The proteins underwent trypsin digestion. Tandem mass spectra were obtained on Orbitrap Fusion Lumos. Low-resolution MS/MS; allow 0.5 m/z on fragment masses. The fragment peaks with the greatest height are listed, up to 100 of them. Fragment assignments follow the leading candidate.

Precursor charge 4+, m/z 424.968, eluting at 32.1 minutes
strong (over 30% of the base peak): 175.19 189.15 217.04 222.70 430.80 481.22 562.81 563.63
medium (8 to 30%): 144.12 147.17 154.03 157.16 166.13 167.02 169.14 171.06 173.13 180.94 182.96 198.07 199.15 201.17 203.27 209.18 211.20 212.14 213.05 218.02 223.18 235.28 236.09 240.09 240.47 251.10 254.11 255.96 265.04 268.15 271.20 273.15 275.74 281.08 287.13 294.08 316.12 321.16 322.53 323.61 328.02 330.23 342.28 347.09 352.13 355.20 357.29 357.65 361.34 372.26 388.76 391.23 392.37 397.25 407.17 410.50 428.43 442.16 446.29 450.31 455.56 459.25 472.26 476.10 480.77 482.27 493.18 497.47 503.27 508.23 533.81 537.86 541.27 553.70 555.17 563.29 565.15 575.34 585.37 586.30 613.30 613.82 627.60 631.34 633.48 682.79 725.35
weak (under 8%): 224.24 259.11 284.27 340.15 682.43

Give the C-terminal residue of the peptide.
Arginine (R).

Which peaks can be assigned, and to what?
175.19 = y1+ +R | 222.70 = y3++ +LR | 430.80 = y7++ | 481.22 = y8++ +T | 562.81 = y9++ +Y | 217.04 = b2+ +SE | 316.12 = b3+ +V | 682.43 = y11-H2O++ | 189.15 = a2+

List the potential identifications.
#1 SEVEKYTTEADLRR - very strong

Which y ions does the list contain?
y1, y3, y7, y8 and y9.

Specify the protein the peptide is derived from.
Uncharacterized protein (CHLRE_12g493950v5, A8JDP6), residues 98 to 111.